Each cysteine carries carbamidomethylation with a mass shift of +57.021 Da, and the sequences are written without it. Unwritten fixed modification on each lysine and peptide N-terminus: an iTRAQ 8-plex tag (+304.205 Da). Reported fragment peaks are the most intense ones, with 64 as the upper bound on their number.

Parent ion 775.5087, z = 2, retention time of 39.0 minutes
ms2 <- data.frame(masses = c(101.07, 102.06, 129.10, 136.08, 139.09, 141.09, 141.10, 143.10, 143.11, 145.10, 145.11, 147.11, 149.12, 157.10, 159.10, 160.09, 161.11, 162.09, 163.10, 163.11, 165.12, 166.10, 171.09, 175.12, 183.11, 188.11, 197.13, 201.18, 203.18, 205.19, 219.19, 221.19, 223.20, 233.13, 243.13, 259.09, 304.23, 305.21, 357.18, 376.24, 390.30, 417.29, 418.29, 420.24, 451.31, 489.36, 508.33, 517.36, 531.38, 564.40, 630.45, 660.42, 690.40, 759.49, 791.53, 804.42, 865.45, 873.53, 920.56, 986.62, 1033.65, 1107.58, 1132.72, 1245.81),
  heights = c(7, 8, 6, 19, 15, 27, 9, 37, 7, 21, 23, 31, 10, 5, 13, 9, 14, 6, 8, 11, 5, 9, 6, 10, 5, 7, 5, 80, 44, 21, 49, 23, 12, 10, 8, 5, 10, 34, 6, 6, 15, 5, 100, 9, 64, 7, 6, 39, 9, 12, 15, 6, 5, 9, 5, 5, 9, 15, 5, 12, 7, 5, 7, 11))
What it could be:
1. LVIENLLK - 99%
Calculated mass: 1549.0064 Da
Error: -2.3 ppm
Intensity explained: 35%
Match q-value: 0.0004
Taxon: Microcystis aeruginosa
Order not shown by the fragments: none
Explained peaks:
ion	m/z
imm E	102.06
cleaved tag	305.21
int(IEN)	357.18
a1	390.30
b1	418.29
y1	451.31
a2	489.36
b2	517.36
y2	564.40
b3	630.45
b4	759.49
y4	791.53
b5	873.53
y5	920.56
b6	986.62
y6	1033.65
y7	1132.72

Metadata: The sample was obtained from Microcystis aeruginosa. Recorded for this sample: strain: FACHB-905; material: cells; medium: BG-11 with varied phosphorus; time: 7 days; mixed conditions: phosphorus 5.4 mg/L (2 replicates), 0.054 mg/L (3 replicates), 0 mg/L (3 replicates); fraction: SCX fraction 5. Protein digestion was performed with trypsin. Note that the data were acquired on Q Exactive HF with HCD fragmentation.